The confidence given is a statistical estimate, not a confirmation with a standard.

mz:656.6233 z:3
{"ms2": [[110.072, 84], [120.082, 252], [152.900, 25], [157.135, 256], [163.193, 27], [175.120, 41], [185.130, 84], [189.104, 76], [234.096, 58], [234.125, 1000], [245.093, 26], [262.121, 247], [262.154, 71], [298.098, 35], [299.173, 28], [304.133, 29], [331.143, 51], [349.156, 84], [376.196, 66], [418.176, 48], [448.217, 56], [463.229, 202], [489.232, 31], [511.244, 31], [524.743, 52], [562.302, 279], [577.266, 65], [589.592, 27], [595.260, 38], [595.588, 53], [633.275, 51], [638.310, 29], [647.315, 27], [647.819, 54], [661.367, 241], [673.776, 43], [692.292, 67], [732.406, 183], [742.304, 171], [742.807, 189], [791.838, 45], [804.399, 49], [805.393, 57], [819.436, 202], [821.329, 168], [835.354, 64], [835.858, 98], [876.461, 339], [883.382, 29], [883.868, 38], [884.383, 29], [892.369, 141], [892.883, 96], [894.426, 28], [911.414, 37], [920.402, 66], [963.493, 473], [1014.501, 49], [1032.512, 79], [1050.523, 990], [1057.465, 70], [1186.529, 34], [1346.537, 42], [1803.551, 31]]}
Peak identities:
- imm H, 110.072
- a2, 157.135
- y1, 175.120
- b2, 185.130
- y2, 262.154
- b3, 299.173
- y4, 448.217
- b9(2+), 524.743
- y5, 577.266
- y11(2+), 673.776
- y6, 692.292
- y12(2+), 742.304
- y12(2+) isotope, 742.807
- y13(2+), 791.838
- y7, 821.329
- y14(2+), 835.354
- y14(2+) isotope, 835.858
- y15-18(2+), 883.382
- y15-17(2+), 883.868
- y15(2+), 892.369
- b8, 911.414
- y8, 920.402
- y9, 1057.465
- y11, 1346.537
Candidate: ALNSVHC[+57.0215]EHVEDEGESR - 99%
Molecular formula: C78H122N26O32S
Calculated mass: 1966.8439 Da
Mass error: +2.1 ppm
Matched intensity: 26%
Cleavages seen: 13 of 16
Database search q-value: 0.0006
Source protein: Acetyl-CoA carboxylase 1 (ACACA, Q13085)
Organism: Homo sapiens
Peptide ends: one end was not made by the enzyme
Order taken from the database: A1-L2, C7-E8, G14-E15

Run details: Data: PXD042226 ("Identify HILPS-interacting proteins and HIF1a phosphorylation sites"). Organism(s): Homo sapiens. Recorded for this sample: material: RNA pull-down eluate; treatment: bait: biotinylated antisense HILPS RNA (control). Protein digestion was performed with trypsin. Measured on Q Exactive (HCD).